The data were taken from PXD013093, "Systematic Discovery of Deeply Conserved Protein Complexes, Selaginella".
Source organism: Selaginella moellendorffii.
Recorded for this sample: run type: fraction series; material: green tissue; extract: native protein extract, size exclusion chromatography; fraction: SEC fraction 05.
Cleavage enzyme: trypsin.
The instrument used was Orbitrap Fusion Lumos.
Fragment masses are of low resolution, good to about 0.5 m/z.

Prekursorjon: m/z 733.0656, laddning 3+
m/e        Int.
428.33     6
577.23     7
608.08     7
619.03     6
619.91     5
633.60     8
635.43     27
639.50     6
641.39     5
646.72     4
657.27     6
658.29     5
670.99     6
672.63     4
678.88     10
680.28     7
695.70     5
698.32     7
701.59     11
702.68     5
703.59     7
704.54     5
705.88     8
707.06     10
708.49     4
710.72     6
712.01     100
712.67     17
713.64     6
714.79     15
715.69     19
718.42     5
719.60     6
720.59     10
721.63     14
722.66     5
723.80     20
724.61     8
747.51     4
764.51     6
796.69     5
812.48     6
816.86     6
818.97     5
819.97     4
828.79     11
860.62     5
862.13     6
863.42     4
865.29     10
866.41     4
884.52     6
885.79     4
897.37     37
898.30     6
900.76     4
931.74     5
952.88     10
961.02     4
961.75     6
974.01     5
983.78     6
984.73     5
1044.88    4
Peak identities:
428.33 → y4
678.88 → y18(3+)
707.06 → y13(2+)
828.79 → y15(2+)
884.52 → b7
897.37 → y16(2+)
Sequence: YLQHENVVGLLDIM[Oxidation]KPVGR
Chance of being right: 0.99
PTMs: oxidation on M14
Error: +1.1 ppm
Explained intensity: 14%
Cleavages seen: 6 of 18
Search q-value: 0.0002
Protein match: Mitogen-activated protein kinase (MPK2-2, D8RZ17)
Residues: 85-103
Protein's organism: Selaginella moellendorffii
Residues the ladder does not order: L2-Q3, E5-N6, V8-K15, P16-R19